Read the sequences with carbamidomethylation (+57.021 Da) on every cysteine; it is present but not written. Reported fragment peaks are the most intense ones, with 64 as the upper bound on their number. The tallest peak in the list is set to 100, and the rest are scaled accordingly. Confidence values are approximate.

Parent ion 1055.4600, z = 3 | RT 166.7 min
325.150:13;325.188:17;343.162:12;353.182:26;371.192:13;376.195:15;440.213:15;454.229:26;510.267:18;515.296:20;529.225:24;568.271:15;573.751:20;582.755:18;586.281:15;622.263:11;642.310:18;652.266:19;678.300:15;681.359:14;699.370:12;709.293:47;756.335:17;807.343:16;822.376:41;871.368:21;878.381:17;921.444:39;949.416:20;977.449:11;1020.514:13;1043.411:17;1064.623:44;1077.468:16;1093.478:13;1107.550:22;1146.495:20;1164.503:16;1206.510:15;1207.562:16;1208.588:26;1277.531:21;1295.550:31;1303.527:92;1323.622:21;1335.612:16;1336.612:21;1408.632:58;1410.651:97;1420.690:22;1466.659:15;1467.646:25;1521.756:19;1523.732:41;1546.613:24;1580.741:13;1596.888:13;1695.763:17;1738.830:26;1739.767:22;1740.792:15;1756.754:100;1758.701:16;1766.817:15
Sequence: HDPAAWEAAQSMIPINEPYGDDMDATYR [99%]
Modifications: none
Elemental formula: C137H198N36O47S2
Calculated monoisotopic mass: 3163.3651 Da
Species: Homo sapiens
Precursor neutral mass: 3163.358 Da
Ion assignments:
325.19  internal PIN
454.23  internal PINE
510.27  y(4)
573.75  b(11)-H2O^2+
582.76  b(11)^2+
652.27  y(11)^2+
678.30  b(6)
756.34  y(6)
807.34  b(7)
871.37  y(7)
878.38  b(8)
949.42  b(9)
1043.41  y(9)
1077.47  b(10)
1146.50  b(11)-H2O
1164.50  b(11)
1277.53  b(12)-H2O
1295.55  b(12)
1303.53  y(11)
1408.63  b(13)
1546.61  y(13)
1756.75  y(15)

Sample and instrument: The specimen is from Homo sapiens. Sample conditions: strain: OVISE; material: cultured cells; genotype: ARID1A mutant with tet-inducible wild-type ARID1A; treatment: doxycycline (ARID1A induction); dose: 1 µg/ml; time: 96 h; medium: RPMI 1640 with 10% fetal calf serum. The protein sample was treated with trypsin for digestion. Fragment ions were generated by HCD.